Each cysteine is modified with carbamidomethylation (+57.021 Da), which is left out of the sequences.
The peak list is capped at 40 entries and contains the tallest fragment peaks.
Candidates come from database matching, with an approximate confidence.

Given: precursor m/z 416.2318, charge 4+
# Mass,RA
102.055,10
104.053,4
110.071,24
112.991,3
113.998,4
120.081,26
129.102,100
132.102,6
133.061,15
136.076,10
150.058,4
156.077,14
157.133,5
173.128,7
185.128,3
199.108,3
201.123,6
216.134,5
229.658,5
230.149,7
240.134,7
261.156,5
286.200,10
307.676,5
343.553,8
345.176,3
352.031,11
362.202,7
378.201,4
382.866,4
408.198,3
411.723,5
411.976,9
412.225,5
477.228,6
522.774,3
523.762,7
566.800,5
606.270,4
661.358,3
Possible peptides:
- SKKAALEKSLEDTKN (confidence 90%)
Modified residues: none | Elemental formula: C70H124N20O26 | Precursor mass error: -0.9 ppm | Cleavages seen: 6 of 14 | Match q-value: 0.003 | Source protein: Keratin, type I cytoskeletal 9 (KRT9, P35527) | Termini: one end was not made by the enzyme
Peak annotations:
  102.055 immonium E
  133.061 y1
  199.108 b2-17
  216.134 b2
  261.156 y2
  345.176 y3-17
  362.202 y3
  411.723 precursor-18^4
  411.976 precursor-17^4
  412.225 precursor-17^4 13C
  477.228 y4
  606.270 y5

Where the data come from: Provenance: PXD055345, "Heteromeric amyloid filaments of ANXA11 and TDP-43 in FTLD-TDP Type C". Species sampled: Homo sapiens. Recorded for this sample: material: prefrontal cortex, sarkosyl-insoluble filament extract; clinical group: FTLD-TDP type C; extract: sarkosyl-insoluble, chymotrypsin digest; fraction: 1. Digestion protease: chymotrypsin. MS instrument: Q Exactive Plus | fragmentation: HCD.